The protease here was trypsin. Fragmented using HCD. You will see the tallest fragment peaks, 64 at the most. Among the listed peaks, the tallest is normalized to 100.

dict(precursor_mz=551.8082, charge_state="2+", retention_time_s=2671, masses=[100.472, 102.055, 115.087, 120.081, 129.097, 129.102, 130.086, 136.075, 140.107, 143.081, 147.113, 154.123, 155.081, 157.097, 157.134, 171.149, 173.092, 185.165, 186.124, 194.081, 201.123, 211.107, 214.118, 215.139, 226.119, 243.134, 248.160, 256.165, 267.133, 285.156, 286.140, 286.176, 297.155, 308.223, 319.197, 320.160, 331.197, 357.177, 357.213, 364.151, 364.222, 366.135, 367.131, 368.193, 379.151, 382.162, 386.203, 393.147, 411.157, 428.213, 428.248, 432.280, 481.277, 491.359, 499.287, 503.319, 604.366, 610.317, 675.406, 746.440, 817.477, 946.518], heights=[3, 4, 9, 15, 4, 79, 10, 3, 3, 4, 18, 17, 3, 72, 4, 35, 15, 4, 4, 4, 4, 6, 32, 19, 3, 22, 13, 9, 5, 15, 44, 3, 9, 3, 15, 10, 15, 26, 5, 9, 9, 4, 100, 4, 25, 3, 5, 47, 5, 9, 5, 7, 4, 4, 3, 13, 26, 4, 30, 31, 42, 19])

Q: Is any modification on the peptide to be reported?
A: Yes, the peptide is modified: carbamylation on the N-terminus.

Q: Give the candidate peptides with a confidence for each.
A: [+43.0058]-LEAAATALATK 85%; or anything else 15%

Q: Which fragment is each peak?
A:
102.06: immonium E
115.09: internal AA-CO
129.10: a1
130.09: y1-NH3
143.08: internal AA
147.11: y1
155.08: internal AT-H2O
157.10: b1
173.09: internal AT
214.12: internal AAA
248.16: y2
256.17: internal ALA
286.14: b2
286.18: internal TAL
319.20: y3
357.18: b3
357.21: internal ATAL
428.21: b4
432.28: y4
503.32: y5
604.37: y6
675.41: y7
746.44: y8
817.48: y9
946.52: y10

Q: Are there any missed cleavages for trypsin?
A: No missed sites.